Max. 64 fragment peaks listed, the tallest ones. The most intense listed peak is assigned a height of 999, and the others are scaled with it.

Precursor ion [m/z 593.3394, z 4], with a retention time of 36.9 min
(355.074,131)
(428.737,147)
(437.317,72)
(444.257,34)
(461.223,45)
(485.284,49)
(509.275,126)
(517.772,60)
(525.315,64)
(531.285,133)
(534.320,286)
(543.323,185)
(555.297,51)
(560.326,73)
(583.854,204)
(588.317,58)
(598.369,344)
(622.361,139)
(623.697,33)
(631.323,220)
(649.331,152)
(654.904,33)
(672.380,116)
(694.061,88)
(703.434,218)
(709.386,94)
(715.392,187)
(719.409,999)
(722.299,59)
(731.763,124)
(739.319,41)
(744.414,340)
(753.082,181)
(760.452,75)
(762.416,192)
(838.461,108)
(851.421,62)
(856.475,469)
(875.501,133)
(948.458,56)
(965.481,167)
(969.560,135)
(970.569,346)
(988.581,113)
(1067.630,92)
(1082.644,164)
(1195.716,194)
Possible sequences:
  LLEM(+15.99)GYKNPILLLHPLGGFTK (99%)
Formula: C112H180N26O28S; Theoretical neutral mass: 2369.3181 Da; Mass error: +4.4 ppm; Share of listed intensity explained: 55%; Backbone bonds with an ion: 13 of 20; Neutral mass: 2369.328 Da; Order taken from the database: M4-K7, G17-K21
Ion assignments: 509.275 -> y5 | 622.361 -> y6 | 719.409 -> y7 | 856.475 -> y8 | 428.737 -> y8 2+ | 969.560 -> y9 | 485.284 -> y9 2+ | 1082.644 -> y10 | 1195.716 -> y11 | 598.369 -> y11 2+ | 654.904 -> y12 2+ | 703.434 -> y13 2+ | 760.452 -> y14 2+ | 672.380 -> y18 3+ | 715.392 -> y19 3+ | 753.082 -> y20 3+ | 851.421 -> b7 | 965.481 -> b8 | 588.317 -> b10 2+ | 838.461 -> y8-H2O | 948.458 -> b8-NH3 | 437.317 -> int(PILL)

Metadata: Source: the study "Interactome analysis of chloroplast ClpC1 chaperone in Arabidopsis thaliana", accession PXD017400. Sample source (organism): Arabidopsis thaliana. The digest was prepared with trypsin. The experiment used Q Exactive as its mass spectrometer.